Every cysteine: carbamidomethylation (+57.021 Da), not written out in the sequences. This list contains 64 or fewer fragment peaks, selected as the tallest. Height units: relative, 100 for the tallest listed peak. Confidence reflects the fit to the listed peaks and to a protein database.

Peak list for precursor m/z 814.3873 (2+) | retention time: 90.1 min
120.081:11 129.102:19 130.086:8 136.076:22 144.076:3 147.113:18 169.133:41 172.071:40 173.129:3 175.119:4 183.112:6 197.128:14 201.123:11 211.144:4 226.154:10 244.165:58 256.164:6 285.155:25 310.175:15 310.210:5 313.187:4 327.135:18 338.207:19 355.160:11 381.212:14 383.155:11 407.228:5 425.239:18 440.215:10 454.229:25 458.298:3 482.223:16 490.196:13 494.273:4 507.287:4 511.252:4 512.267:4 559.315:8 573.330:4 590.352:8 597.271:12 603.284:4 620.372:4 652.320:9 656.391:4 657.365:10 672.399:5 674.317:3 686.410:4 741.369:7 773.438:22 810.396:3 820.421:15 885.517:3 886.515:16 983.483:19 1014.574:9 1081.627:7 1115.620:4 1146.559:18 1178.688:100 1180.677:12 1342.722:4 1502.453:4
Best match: [-17.0265]-QSSPVYYYYLAYK, probability 99%
Modifications: cyclisation to pyroglutamate on the N-terminus; Explained intensity: 27%; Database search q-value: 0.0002; Precursor neutral mass: 1626.760 Da; Stretches of unproven order: Q1-P4, Y8-L10
Identified fragments:
y1-18: 129.102
y1-17: 130.086
Imm-Y: 136.076
y1: 147.113
y2: 310.175
a4: 355.160
y3: 381.212
b4: 383.155
int. YYL: 440.215
a5: 454.229
b5: 482.223
int. YYY: 490.196
int. YYLA: 511.252
int. YYYL: 603.284
y6: 820.421
y7: 983.483

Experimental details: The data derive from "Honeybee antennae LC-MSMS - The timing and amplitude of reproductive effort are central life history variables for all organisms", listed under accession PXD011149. The sample analysed here came from Apis mellifera. Proteins were cut into peptides with trypsin. Acquisition was done on Q Exactive.